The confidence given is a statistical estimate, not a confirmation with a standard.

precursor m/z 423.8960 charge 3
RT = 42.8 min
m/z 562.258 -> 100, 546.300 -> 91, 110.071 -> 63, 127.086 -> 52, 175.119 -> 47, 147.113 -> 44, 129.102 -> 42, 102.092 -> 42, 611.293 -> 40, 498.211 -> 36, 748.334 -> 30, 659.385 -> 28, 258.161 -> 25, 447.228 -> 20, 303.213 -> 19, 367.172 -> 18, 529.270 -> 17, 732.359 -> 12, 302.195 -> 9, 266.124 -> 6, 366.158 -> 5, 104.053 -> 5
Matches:
1) HQTMLINEKR (confidence 99%)
Modifications: none
Elemental formula: C53H92N18O16S
Calculated monoisotopic mass: 1268.6659 Da
Error: +0.2 ppm
Matched intensity: 49%
Bond coverage: 7 of 9
Protein match: Probable Fe(2+)-trafficking protein (PP_0285, Q88R49)
Stretches of unproven order: H1-Q2, N7-E8
Peak labels: 104.05: Imm-M; 110.07: Imm-H; 175.12: y1; 266.12: b2; 303.21: y2; 367.17: b3; 498.21: b4; 529.27: y4-17; 546.30: y4; 611.29: b5; 659.39: y5

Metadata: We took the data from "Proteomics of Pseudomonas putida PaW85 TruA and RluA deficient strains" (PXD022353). Taxon: Pseudomonas putida KT2440. The sample: strain: PaW85 (KT2440 isogenic); material: whole cells; genotype: wild type; medium: M9 glucose + casamino acids; time: mid-log phase. The proteins had been digested by trypsin. Spectra were acquired on LTQ Orbitrap XL.